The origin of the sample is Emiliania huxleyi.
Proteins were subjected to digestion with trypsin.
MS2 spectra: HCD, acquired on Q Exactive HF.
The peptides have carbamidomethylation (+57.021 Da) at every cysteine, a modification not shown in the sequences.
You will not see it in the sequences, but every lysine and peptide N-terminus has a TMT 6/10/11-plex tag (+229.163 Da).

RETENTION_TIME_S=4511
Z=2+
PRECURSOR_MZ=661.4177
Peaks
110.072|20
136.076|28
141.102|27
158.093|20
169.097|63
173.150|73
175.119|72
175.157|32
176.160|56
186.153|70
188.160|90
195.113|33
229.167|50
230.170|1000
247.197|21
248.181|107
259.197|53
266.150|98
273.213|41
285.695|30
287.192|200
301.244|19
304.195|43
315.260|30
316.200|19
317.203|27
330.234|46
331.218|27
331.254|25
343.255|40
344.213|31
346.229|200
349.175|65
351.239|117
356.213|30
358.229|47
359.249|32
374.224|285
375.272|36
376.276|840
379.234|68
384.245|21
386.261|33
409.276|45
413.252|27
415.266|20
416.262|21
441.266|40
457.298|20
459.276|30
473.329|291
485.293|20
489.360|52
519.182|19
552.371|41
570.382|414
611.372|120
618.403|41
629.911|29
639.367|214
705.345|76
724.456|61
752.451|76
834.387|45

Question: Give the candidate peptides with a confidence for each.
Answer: GSPPAIPPK 0.99

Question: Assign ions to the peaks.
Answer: 141.102 = internal PA-CO, 169.097 = internal PA, 195.113 = internal PP, 230.170 = intact tag, 259.197 = a_1, 266.150 = internal PPA, 287.192 = b_1, 346.229 = a_2, 356.213 = b_2-H2O, 359.249 = y_1-NH3, 374.224 = b_2, 376.276 = y_1, 379.234 = internal PPAI, 473.329 = y_2, 552.371 = y_3-H2O, 570.382 = y_3, 611.372 = a_5, 639.367 = b_5, 724.456 = a_6, 752.451 = b_6

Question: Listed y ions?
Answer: y1, y2 and y3.

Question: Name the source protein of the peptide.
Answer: peptidylprolyl isomerase (EHUX00137_LOCUS21022, A0A7S3SHL9), residues 227 to 235; it is shared, with other genes numbering 1.